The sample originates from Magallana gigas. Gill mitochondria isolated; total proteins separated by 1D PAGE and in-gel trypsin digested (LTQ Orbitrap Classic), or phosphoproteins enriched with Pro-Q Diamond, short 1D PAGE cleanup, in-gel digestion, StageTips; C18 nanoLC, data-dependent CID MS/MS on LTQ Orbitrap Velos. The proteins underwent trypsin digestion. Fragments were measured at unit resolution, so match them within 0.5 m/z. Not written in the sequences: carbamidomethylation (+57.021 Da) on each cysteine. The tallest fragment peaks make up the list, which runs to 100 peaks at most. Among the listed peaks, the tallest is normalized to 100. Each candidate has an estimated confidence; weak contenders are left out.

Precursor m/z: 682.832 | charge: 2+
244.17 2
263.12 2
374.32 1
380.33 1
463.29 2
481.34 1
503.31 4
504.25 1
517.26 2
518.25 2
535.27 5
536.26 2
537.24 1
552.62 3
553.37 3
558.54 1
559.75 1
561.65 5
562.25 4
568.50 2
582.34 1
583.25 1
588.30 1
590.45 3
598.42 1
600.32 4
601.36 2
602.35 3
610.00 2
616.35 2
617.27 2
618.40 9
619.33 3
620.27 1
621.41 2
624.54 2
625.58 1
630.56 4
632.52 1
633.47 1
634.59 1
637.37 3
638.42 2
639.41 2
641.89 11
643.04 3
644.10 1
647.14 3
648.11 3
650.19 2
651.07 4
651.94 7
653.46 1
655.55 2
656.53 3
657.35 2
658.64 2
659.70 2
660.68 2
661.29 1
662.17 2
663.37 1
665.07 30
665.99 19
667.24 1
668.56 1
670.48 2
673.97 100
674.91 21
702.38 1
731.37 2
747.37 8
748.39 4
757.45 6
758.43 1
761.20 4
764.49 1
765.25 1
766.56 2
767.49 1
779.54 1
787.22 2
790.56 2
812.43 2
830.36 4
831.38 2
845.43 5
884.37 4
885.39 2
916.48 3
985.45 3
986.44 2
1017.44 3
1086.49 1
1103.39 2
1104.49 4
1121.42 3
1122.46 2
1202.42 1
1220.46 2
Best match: EIHTHPDQYPK
Probability correct: 0.99
Elemental formula: C61H89N17O19
Monoisotopic mass: 1363.6521 Da
Explained intensity: 39%
Bonds covered: 5 of 10
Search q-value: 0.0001
From protein: Mitochondrial pyruvate carrier (A0A8W8JL13)
Taxon: Magallana gigas
Assignments: y4-NH3 at 518.25, y4 at 535.27, y4 isotope at 536.26, b5-H2O at 600.32, y10++ or b5 at 618.40, precursor-H2O++ at 673.97, y6 at 747.37, y6 isotope at 748.39, b7-H2O at 812.43, b7 at 830.36, b7 isotope at 831.38, y7 at 884.37, y7 isotope at 885.39, y8 at 985.45, y8 isotope at 986.44, b9 at 1121.42, b9 isotope at 1122.46